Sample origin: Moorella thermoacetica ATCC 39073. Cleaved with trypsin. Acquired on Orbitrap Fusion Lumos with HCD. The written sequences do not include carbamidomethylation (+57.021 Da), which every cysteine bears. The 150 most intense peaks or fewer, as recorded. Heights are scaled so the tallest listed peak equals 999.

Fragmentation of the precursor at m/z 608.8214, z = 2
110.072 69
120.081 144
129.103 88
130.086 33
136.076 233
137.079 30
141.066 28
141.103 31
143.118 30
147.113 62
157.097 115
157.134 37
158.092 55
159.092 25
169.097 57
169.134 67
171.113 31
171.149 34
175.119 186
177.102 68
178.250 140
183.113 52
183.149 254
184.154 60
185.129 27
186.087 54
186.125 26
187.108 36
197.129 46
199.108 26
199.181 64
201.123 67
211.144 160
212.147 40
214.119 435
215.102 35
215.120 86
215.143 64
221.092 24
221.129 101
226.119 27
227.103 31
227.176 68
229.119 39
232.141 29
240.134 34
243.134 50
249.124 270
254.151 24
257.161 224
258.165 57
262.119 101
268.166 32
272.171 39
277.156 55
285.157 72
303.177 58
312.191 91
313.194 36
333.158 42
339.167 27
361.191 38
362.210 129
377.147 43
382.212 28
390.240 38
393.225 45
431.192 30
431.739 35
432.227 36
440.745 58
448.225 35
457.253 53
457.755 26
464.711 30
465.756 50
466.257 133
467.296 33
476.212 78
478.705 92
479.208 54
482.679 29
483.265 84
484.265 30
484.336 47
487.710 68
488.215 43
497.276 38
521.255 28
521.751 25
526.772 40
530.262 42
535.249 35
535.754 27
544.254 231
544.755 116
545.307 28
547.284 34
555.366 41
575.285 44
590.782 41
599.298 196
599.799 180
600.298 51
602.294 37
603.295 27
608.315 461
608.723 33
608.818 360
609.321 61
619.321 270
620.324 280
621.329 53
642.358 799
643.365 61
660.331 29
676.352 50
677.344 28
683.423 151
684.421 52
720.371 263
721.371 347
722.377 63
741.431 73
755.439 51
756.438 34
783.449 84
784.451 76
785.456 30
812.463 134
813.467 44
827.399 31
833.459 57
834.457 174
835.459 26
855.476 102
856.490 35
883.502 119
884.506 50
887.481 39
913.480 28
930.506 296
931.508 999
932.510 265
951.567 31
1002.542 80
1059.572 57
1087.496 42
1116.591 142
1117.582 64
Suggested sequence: VDFNVPLEAGR
Assignment confidence: 0.99
Mods: none
Chemical formula: C54H85N15O17
Precursor error: +2.8 ppm
Backbone bonds with an ion: 9 of 10
Observed mass: 1215.628 Da
Order not fixed by the main ion series: V1-D2
Peaks accounted for: 120.08 Imm-F; 158.09 y1-NH3; 175.12 y1; 187.11 a2; 215.10 b2; 232.14 y2; 303.18 y3; 362.21 y7-H2O²⁺; 432.23 y4; 476.21 b4; 545.31 y5; 575.29 b5; 608.82 prec²⁺; 609.32 prec²⁺ isotope; 642.36 y6; 643.37 y6 isotope; 741.43 y7; 855.48 y8; 1002.54 y9